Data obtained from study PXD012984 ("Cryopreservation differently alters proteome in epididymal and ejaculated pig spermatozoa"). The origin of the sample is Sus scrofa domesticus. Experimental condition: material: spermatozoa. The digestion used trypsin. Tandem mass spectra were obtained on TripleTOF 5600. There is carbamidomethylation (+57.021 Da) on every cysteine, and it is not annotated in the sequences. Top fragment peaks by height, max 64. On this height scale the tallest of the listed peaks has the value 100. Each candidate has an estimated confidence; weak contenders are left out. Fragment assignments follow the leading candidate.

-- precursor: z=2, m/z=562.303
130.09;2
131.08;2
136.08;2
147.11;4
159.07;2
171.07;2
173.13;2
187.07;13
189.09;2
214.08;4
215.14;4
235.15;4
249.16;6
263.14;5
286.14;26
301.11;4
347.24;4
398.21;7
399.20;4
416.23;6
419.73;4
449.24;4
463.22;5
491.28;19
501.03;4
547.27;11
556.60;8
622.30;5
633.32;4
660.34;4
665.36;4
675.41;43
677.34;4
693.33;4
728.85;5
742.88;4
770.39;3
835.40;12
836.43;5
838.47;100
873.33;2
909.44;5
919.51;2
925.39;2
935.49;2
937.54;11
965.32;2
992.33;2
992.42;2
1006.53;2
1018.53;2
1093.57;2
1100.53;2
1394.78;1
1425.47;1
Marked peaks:
y_1	147.11
y_5	491.28
y_7	675.41
y_8	838.47
y_8++	419.73
y_9	937.54
b_2	187.07
b_3	286.14
b_6	633.32
a_2	159.07
internal-VY	263.14
immonium Y	136.08
Interpretation: DAVYLAGSSIK
Probability: 99%
Modifications: none
Calculated monoisotopic mass: 1122.5921 Da
Cleavages seen: 5 of 10
From protein: Arrestin domain-containing 5 (ARRDC5, V5PZZ6)
Position in protein: 14-24
Organism: Sus scrofa
Neutral mass: 1122.591 Da
Order not fixed by the main ion series: D1-A2, L5-A6, G7-I10